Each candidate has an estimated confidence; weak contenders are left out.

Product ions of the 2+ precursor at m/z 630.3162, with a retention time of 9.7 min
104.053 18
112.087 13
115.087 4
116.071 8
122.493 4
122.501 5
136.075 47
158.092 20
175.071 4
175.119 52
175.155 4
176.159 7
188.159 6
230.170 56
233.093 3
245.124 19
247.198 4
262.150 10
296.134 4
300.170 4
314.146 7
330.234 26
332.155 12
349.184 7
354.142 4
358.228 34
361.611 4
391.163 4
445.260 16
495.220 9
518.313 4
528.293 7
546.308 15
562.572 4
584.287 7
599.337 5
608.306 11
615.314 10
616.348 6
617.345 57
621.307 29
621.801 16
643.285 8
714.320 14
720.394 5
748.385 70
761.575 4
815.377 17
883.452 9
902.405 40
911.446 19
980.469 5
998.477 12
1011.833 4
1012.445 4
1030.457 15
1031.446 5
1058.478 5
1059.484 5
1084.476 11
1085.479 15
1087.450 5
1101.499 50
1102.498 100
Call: (tmt)-QSTAMYSSR
How sure: 99%
Other candidates: nothing close
Modifications: a TMT 6/10/11-plex tag on the N-terminus | Formula: C49[13C]4H87N14[15N]O18S | Theoretical neutral mass: 1258.6179 Da | Precursor mass error: -0.0 ppm | Matched intensity: 68% | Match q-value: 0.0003 | Protein: Tyrosine-protein kinase BAZ1B (BAZ1B, A0A8V1AMK9) | Protein positions: 1293-1301 | Protein's organism: Gallus gallus | Observed mass: 1258.618 Da | Residues whose order the peaks leave open: none
Ions assigned:
104.05,immonium M
112.09,immonium R-NH3
136.08,immonium Y
158.09,y1-NH3
175.07,internal SS
175.12,y1
230.17,tag ion
245.12,y2-NH3
262.15,y2
330.23,a1
332.16,y3-NH3
349.18,y3
358.23,b1
391.16,internal STAM
445.26,b2
495.22,y4-NH3
518.31,a3
528.29,b3-H2O
546.31,b3
599.34,b4-H2O
617.35,b4
621.31,precursor-H2O 2+
621.80,precursor-NH3 2+
643.29,y5
714.32,y6
720.39,a5
748.39,b5
815.38,y7
883.45,a6
902.41,y8
911.45,b6
980.47,b7-H2O
998.48,b7

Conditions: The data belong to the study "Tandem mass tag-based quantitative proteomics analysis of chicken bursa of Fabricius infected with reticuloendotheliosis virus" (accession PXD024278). Material from Gallus gallus was analysed. Proteins were subjected to digestion with trypsin. Tandem mass spectra were obtained on Q Exactive Plus by means of HCD fragmentation.